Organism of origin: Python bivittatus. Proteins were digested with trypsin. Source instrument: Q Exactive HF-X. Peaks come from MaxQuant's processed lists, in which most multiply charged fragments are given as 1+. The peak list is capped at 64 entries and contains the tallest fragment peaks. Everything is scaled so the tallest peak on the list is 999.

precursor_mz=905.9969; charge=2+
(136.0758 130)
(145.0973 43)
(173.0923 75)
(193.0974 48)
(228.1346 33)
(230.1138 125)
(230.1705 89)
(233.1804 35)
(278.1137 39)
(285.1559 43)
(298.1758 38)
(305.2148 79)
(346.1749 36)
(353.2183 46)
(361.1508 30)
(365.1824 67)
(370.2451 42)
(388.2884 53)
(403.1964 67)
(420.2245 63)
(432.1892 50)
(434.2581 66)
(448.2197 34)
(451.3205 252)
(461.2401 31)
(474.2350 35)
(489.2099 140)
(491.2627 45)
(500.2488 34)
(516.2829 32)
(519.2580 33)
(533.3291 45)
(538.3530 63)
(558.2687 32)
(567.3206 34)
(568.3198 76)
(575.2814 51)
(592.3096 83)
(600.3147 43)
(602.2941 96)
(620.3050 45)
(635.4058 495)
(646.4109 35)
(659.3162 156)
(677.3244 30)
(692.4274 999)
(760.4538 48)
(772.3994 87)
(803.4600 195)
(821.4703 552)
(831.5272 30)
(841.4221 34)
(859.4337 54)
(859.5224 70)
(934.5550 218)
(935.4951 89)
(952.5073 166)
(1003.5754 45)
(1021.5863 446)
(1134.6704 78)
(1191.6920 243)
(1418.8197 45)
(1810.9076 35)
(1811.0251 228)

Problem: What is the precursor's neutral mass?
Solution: Subtract 1.00728 from the m/z and multiply the result by 2: 1809.979 Da.

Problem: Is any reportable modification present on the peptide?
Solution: Yes - a TMTpro tag on K16.

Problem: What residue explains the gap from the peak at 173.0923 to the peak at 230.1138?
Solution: The residue matching the gap of 57.0215 is glycine (G), residue mass 57.0215.

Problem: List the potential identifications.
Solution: TAGYGGLGLSIEGPSK[TMTpro] - 0.99

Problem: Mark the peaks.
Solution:
136.0758: Imm-Y
145.0973: a2
173.0923: b2
228.1346: int. GGL
230.1138: b3
278.1137: int. GYG
285.1559: int. GGLG
305.2148: intact tag
432.1892: b5-H2O
451.3205: y1
489.2099: b6-H2O
538.3530: y2
592.3096: a7
602.2941: b7-H2O
620.3050: b7
635.4058: y3
659.3162: b8-H2O
677.3244: b8
692.4274: y4
772.3994: b9-H2O
803.4600: y5-H2O
821.4703: y5
859.4337: b10-H2O
934.5550: y6
1003.5754: y7-H2O
1021.5863: y7
1134.6704: y8
1191.6920: y9
1418.8197: y12

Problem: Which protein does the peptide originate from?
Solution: Filamin-C (FLNC, A0A9F5IMK9), residues 2071 to 2086.

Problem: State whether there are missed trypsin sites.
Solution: None.